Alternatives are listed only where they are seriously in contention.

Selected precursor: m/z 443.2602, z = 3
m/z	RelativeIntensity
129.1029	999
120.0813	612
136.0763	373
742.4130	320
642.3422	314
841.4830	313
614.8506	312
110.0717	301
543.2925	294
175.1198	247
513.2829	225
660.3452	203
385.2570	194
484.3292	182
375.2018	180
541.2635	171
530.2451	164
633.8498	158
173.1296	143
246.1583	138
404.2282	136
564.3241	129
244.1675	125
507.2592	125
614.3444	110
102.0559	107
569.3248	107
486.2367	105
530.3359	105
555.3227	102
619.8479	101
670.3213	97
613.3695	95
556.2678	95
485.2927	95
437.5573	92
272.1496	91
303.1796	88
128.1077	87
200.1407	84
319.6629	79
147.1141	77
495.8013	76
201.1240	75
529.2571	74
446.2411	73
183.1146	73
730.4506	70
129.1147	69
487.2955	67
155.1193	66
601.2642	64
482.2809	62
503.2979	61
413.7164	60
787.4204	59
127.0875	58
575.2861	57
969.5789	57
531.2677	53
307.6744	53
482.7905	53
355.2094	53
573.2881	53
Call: VTGTKVEEVPLR
Probability correct: 99%
Theoretical neutral mass: 1326.7507 Da
Matched intensity: 27%
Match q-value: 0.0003
Protein match: Histidinol-phosphate aminotransferase (hisC, A0A8S0W986)
Location: 125-136
Taxon: Acididesulfobacillus acetoxydans
Measured neutral mass: 1326.759 Da
Residues the ladder does not order: G3-T4, P10-L11
Identified fragments: {"175.12": "y1", "385.26": "y3", "484.33": "y4", "613.37": "y5", "742.41": "y6", "841.48": "y7", "969.58": "y8", "485.29": "y8 2+", "564.32": "y10 2+", "614.85": "y11 2+", "201.12": "b2", "555.32": "y10-H2O 2+", "183.11": "b2-H2O", "413.72": "b8-H2O 2+", "173.13": "a2", "102.06": "E immonium", "129.11": "R immonium"}
Probably co-isolated: NKYTYFASHAK [z=3] - y1 147.11, y3 355.21, b4 507.26, y5 513.28, y6 660.35, b5 670.32

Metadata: In terms of species, the sample is from Acididesulfobacillus acetoxydans. The sample: strain: DSM 29876; material: cells; medium: anoxic basal medium with glycerol and yeast extract; time: mid-exponential phase; treatment: sulfate as electron acceptor (20 mM sulfate). Proteolytic enzyme: trypsin. Acquisition details: instrument Orbitrap Exploris 480, fragmentation HCD.